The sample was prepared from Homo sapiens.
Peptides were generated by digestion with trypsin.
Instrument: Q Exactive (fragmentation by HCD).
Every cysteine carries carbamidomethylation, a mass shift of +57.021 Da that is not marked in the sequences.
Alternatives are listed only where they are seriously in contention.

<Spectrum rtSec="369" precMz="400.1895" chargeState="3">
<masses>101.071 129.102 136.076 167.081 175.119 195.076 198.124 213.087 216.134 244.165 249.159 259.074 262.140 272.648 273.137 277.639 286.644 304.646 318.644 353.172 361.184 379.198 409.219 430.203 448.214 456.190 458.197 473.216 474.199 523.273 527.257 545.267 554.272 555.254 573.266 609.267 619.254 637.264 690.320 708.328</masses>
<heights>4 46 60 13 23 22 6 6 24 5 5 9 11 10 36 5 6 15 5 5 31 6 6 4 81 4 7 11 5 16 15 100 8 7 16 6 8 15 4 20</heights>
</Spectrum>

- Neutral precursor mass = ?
  Mass (neutral) 1197.547 Da, computed as (m/z − 1.00728) × 3.

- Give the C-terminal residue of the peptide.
  Arginine, symbol R.

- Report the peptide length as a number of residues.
  Residues: 10.

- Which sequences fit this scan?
  #1 QM(+15.99)SKYPSGER - very strong, 99%

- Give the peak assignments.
  y1: 175.119
y3: 361.184
y4: 448.214
y5: 545.267
y5++: 273.137
y6: 708.328
y4-H2O: 430.203
y5-H2O: 527.257
y6-H2O: 690.320
b2-NH3: 259.074
b4-H2O: 473.216
b4-NH3: 474.199
b5-NH3: 637.264
b5-H2O++: 318.644
a1: 101.071
SK-H2O internal: 198.124
SK internal: 216.134
SKY internal: 379.198
imm Y: 136.076

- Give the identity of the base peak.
  The signal at m/z 545.267 is annotated y5: the last 5 residues (PSGER), charge 1+.

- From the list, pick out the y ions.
  y1, y3, y4, y5 and y6.

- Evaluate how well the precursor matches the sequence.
  From the calculated m/z, 400.1889, an error of +1.5 ppm follows.

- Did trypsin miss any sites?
  It contains 1, located after K4.